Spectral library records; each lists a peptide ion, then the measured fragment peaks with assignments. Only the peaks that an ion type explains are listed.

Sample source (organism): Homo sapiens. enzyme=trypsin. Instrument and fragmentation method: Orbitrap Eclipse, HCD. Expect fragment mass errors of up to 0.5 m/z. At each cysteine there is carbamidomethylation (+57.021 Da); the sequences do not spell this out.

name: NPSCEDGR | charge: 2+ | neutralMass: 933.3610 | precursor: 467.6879
175.09   100% y1, 723.33   79% y6
232.14   52% y2, 636.20   45% y5
410.79   42% y7++, 271.11   42% a3
157.11   35% y1-H2O, 347.19   35% y3
476.14   25% y4, 212.09   18% b2
195.00   18% b2-NH3
//
Confidence: almost certain, 99%